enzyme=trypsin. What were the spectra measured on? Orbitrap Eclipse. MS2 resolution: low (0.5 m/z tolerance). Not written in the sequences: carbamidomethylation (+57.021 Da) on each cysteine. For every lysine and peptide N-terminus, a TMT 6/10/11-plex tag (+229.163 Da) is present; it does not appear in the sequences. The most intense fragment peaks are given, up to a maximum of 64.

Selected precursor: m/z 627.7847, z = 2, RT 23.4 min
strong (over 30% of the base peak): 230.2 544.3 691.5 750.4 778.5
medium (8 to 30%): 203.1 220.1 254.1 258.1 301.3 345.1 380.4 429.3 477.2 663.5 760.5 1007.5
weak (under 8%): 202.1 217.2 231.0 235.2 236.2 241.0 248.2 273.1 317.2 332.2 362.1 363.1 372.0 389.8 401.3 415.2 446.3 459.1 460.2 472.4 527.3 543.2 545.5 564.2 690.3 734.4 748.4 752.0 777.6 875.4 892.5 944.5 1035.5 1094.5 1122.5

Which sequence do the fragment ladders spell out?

Converting the precursor at m/z 627.7847 (2+) to neutral mass gives 1253.555 Da.

b ladder as read from the N-terminus, with a proton (1.007) as the base:
b1 301.3: +300.3 = A with the terminal +229.16
b2 429.3: +128.0 = Q
b3 544.3: +115.0 = D
b4 691.5: +147.2 = F
b5 778.5: +87.0 = S
b7 1035.5: +257.0 = a gap (could be A + W, or C(+57.02) + P, or E + Q, or R + T, in either order)
b8 1122.5: +87.0 = S
Delta mass, final b ion to full peptide (MH+ minus water): 114.1 = N

What the steps support is AQDFS[gap 257.0]SN; they leave the rest open.

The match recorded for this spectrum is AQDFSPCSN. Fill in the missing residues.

PC(cam) weighs 257.083, for the gap of 257.0.
Calculated mass 1253.555 Da; observed 1253.555 Da.

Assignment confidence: confident, 99%
Fragment assignments: 202.1 = y2-H2O; 203.1 = y2-NH3; 220.1 = y2; 273.1 = a1; 301.3 = b1; 362.1 = y3-H2O; 363.1 = y3-NH3; 401.3 = a2; 429.3 = b2; 459.1 = y4-H2O; 460.2 = y4-NH3; 477.2 = y4; 527.3 = b3-NH3; 544.3 = b3; 545.5 = b3+i; 663.5 = a4; 691.5 = b4; 750.4 = a5; 760.5 = b5-H2O; 778.5 = b5; 1007.5 = a7; 1035.5 = b7; 1122.5 = b8